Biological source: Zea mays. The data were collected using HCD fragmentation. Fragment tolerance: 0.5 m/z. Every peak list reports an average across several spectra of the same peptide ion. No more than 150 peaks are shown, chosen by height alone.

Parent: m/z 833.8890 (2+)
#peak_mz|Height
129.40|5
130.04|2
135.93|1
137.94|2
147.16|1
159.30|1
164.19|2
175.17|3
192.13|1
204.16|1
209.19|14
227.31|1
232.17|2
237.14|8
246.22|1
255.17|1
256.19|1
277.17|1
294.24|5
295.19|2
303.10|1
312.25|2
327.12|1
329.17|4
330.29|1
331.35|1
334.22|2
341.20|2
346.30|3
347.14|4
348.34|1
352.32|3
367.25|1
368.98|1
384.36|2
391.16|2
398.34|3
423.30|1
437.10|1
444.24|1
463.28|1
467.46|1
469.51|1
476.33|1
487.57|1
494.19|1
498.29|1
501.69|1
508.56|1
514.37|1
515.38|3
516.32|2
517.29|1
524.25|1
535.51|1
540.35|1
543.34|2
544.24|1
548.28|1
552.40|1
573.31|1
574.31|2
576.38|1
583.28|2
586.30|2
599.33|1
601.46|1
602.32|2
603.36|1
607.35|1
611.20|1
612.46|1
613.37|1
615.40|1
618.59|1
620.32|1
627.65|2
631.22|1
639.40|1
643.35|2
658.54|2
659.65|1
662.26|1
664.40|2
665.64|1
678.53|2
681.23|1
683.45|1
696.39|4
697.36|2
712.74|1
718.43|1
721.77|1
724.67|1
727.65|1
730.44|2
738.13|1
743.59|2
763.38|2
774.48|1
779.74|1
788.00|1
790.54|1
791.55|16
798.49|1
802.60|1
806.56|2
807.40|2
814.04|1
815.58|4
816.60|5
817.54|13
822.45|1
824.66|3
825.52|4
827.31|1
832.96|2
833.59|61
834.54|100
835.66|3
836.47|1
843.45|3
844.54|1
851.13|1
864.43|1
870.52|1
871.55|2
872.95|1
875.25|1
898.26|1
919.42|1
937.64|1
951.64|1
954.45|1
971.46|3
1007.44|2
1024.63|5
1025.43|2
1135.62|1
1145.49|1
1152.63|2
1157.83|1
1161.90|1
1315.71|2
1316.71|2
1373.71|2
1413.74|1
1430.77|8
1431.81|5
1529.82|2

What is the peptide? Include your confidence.
HVDYQSIQGSEEFK
Conf.: 99%

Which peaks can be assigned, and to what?
y1 147.16
y2 294.24
y3 423.30
y4 552.40
y5 639.40
y6 696.39
y8 937.64
y9 1024.63
y10 1152.63
y11 1315.71
y11++ 658.54
y12 1430.77
y13 1529.82
b2 237.14
b3 352.32
b4 515.38
b5 643.35
b6 730.44
b7 843.45
b8 971.46
b12 1373.71
y2-NH3 277.17
y10-NH3 1135.62
y12-NH3 1413.74
b3-H2O 334.22
b8-NH3 954.45
a2 209.19
a5 615.40
y6 13C 697.36
b7 13C 844.54
y11 13C 1316.71
y12 13C 1431.81

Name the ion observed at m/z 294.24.
The peak at m/z 294.24 comes from y2, that is, the last 2 residues (FK), charge 1+.